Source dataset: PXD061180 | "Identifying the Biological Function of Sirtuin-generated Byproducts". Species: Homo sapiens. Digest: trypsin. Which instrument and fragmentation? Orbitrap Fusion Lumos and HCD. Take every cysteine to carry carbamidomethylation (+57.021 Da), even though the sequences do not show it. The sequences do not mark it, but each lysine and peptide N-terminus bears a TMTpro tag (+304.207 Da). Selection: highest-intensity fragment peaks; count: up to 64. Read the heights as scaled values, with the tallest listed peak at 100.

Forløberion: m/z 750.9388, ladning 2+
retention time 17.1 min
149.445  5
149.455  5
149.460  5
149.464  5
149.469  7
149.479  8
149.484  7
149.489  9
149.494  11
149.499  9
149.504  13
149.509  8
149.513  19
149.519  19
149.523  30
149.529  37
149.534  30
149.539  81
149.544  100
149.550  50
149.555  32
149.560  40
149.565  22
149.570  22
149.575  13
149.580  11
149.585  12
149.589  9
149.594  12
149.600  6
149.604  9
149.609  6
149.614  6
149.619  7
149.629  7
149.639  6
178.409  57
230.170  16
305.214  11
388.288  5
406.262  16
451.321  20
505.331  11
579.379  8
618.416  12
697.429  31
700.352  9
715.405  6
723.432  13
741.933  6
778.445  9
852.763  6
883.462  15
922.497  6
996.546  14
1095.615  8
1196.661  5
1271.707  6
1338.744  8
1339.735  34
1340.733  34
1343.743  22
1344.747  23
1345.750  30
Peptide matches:
  TVLCGSQK | high
Modified residues: only the fixed ones
Calculated monoisotopic mass: 1499.8627 Da
Mass error: +0.2 ppm
Matched intensity: 13%
Taxon: Homo sapiens
Observed mass: 1499.863 Da
Cleavage: one end was not made by the enzyme
What each peak is: {"tag ion": 305.214, "b1": 406.262, "y1": 451.321, "b2": 505.331, "y2": 579.379, "b3": 618.416, "y4": 723.432, "parent-H2O(2+)": 741.933, "b4": 778.445, "y5": 883.462, "b6": 922.497, "y6": 996.546, "y7": 1095.615}